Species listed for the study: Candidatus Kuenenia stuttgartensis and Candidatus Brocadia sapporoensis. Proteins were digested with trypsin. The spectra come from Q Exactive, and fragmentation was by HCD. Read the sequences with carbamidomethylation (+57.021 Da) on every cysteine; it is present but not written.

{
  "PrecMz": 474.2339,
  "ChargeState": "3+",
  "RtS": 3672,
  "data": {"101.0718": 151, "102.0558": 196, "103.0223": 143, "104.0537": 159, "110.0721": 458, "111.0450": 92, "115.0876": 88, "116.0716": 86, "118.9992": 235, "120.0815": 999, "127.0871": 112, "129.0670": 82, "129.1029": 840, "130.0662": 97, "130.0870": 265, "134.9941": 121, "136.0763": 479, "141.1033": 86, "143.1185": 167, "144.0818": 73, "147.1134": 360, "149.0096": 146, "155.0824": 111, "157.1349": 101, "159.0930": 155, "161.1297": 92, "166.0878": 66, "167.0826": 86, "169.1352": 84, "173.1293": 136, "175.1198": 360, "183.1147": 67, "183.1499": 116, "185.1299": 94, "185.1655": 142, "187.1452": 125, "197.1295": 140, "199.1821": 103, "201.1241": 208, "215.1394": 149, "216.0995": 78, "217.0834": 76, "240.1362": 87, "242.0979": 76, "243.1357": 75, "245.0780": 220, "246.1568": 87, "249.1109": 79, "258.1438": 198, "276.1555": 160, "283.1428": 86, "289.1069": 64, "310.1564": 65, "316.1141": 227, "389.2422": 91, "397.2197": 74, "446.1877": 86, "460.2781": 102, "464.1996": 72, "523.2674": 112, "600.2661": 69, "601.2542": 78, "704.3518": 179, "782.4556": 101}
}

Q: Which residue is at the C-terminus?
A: Lysine (K).

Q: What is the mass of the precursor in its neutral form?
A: Evaluating 3 × (m/z − 1.00728) gives 1419.680 Da.

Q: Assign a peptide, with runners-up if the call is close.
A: QMFGPGVDEAIEK
Chance of being right: 0.99

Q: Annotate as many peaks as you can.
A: y1+ +K 147.1134, y2+ +E 276.1555, y3+ +I 389.2422, y4+ +A 460.2781, y6+ +DE 704.3518, b4+ 464.1996, y1-H2O+ 129.1029, y1-NH3+ 130.0870, y2-H2O+ 258.1438, y2-NH3++ 130.0662, b2-H2O+ 242.0979, b4-H2O+ 446.1877, b6-H2O+ 600.2661, b6-NH3+ 601.2542, a1+ 101.0718, int. DEA 316.1141, imm E 102.0558, imm M 104.0537, imm F 120.0815